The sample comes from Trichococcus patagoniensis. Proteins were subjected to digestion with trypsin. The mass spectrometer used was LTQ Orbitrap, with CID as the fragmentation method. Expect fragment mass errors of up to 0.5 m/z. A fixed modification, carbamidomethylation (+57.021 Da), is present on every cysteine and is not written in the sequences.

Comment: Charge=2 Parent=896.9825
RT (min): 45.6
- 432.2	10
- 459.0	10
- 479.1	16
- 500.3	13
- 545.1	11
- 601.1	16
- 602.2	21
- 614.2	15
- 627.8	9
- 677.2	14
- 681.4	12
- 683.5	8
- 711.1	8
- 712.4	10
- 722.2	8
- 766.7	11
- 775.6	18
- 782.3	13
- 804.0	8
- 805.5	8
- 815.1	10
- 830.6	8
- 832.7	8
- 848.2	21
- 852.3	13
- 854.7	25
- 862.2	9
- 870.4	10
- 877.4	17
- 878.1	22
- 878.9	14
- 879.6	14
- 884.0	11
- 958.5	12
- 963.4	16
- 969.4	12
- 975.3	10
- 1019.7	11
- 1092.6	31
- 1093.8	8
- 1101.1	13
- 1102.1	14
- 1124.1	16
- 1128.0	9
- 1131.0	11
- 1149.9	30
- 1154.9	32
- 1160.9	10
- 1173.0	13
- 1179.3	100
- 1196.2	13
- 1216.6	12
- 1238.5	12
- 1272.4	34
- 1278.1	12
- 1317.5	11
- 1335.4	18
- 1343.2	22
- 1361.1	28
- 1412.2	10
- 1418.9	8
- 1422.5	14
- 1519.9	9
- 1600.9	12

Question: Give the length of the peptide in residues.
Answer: Residues: 18.

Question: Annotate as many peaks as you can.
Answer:
ion	m/z
y4	432.2
y6	602.2
b7	614.2
b9	848.2
y10	1092.6
y11	1179.3
b13-H2O	1272.4
y13-H2O	1317.5
y13	1335.4
y14	1422.5

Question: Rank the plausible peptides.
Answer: ELGASGVSFETIVASGIR (99%)

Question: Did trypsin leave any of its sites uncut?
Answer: Count: 0.